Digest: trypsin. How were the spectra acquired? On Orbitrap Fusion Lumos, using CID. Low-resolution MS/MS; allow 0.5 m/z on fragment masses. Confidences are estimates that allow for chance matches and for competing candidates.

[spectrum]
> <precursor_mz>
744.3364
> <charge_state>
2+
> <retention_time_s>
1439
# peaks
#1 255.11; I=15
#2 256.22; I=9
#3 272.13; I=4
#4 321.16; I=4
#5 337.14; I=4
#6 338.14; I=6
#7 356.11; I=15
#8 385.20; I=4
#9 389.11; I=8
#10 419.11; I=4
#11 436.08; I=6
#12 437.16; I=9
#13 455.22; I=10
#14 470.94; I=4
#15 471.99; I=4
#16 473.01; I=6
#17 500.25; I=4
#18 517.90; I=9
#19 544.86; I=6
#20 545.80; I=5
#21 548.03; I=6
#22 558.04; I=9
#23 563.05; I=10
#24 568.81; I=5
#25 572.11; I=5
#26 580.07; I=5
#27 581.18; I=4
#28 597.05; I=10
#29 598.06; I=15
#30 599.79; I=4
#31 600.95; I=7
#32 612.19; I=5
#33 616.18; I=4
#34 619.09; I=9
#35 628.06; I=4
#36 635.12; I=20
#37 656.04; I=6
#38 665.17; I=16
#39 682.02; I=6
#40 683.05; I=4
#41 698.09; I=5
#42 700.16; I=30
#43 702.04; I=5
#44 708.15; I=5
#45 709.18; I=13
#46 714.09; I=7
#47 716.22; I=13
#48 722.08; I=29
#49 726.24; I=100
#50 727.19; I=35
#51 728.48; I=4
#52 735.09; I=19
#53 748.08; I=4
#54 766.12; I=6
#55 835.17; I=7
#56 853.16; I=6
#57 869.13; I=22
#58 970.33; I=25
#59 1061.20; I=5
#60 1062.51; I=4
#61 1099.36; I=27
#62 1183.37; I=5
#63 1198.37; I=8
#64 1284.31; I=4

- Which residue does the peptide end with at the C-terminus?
  Lysine, i.e. K.

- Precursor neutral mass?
  It comes to 1486.658 Da, via (m/z − 1.00728) × 2.

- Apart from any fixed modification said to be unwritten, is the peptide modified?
  Negative.

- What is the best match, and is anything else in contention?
  SAMVETFSSENTGK
Estimated confidence: almost certain

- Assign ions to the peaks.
  722.08 y7, 1099.36 y10, 970.33 y9, 869.13 y8, 635.12 y6, 735.09 p-H2O 2+, 665.17 y12 2+, 619.09 b6, 389.11 b4, 1198.37 y11, 835.17 b8-H2O, 766.12 b7, 853.16 b8, 548.03 y5, 1183.37 b11, 1284.31 b12, 748.08 b7-H2O, 419.11 y4, 599.79 y11 2+

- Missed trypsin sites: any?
  No site was missed.

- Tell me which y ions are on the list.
  y4, y5, y6, y7, y8, y9, y10, y11 and y12.

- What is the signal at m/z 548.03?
  mz=548.03; ion=y5; description=the last 5 residues (ENTGK), charge 1+